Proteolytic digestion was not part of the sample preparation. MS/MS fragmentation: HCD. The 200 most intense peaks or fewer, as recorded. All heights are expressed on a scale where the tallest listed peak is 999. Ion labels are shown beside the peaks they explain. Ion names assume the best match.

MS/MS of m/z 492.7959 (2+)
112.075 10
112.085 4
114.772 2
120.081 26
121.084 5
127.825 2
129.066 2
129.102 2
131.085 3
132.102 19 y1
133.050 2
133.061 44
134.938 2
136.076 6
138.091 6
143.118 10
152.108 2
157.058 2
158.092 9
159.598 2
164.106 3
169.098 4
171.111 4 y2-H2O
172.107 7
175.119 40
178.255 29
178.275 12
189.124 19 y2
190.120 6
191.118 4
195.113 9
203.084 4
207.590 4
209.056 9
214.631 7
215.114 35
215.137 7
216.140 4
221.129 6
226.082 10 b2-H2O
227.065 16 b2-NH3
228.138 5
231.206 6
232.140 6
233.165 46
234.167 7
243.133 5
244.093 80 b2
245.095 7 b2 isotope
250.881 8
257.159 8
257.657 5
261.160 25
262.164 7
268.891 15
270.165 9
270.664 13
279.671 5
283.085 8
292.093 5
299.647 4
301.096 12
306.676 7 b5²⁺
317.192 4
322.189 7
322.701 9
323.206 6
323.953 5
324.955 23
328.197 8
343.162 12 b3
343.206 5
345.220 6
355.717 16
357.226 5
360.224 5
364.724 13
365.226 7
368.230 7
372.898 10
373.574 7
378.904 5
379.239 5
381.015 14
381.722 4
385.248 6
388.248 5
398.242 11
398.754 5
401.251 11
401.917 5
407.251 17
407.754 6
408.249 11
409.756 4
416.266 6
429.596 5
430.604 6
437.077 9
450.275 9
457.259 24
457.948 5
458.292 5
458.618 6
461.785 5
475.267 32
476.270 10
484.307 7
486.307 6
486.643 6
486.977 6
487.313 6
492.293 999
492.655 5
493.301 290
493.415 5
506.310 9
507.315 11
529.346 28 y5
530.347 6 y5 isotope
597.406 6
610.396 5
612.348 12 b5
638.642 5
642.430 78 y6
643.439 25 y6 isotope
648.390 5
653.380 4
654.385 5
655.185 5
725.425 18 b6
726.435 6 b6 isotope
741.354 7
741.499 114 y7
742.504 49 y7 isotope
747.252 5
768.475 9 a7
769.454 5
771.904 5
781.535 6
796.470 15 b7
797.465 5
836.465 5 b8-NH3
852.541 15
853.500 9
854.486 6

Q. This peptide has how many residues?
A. It contains 9 residues.

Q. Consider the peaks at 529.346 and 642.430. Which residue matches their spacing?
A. The gap amounts to 113.084; the matching residue is leucine or isoleucine (L/I) at residue mass 113.084.

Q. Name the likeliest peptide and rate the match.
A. {"DQVIRLAGL": "very high"}

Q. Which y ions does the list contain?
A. y1, y2, y5, y6 and y7.

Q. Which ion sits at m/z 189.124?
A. The peak at m/z 189.124 is y2: the last 2 residues (GL), charge 1+.

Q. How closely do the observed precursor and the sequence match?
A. Error in ppm: +0.9 (calculated m/z 492.7955).